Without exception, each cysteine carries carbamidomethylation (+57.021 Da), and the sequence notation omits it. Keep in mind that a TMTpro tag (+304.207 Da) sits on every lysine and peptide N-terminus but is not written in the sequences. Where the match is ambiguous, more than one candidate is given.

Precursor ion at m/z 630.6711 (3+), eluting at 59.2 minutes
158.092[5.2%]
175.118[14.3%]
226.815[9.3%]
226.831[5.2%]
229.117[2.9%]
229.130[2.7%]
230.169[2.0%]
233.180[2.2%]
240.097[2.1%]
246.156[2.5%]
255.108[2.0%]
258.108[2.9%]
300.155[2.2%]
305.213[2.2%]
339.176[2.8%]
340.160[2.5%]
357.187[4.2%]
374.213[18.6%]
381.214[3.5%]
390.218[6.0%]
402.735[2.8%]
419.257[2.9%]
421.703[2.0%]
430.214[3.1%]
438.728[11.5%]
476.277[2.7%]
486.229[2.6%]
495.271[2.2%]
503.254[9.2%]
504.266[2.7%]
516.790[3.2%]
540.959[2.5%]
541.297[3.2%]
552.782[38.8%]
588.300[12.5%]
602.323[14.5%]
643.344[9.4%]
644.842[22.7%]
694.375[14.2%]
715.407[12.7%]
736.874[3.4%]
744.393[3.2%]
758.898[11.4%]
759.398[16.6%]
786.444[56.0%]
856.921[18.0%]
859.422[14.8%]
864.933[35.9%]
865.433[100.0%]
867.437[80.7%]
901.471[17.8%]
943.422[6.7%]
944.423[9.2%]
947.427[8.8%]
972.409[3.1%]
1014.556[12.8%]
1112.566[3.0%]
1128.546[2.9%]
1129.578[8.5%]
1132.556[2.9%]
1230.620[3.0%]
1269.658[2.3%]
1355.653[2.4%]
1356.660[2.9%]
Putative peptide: NGERDIDALVEQAR 99%
Chemical formula: C72[13C]7H133N23[15N]2O28
Mass error: -0.7 ppm
Explained intensity: 52%
Cleavages seen: 13 of 13
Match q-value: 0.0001
Order not shown by the fragments: none
Assigned peaks: y1-NH3 = 158.092, y1 = 175.118, internal DI = 229.117, y2-NH3 = 229.130, internal EQ-H2O = 240.097, y2 = 246.156, internal EQ = 258.108, internal IDA = 300.155, intact tag = 305.213, y3-NH3 = 357.187, y3 = 374.213, b4(2+) = 381.214, b1 = 419.257, b5-NH3(2+) = 430.214, b5(2+) = 438.728, b2 = 476.277, y4-NH3 = 486.229, b6(2+) = 495.271, y4 = 503.254, b7(2+) = 552.782, b8(2+) = 588.300, y5 = 602.323, y11(2+) = 643.344, b9(2+) = 644.842, b10(2+) = 694.375, y6 = 715.407, b4-NH3 = 744.393, b11(2+) = 758.898, b11(2+) M+1 = 759.398, y7 = 786.444, b5-NH3 = 859.422, y8 = 901.471, y9 = 1014.556, y10 = 1129.578

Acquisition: The digestion used trypsin. The instrument in this experiment was Orbitrap Fusion Lumos.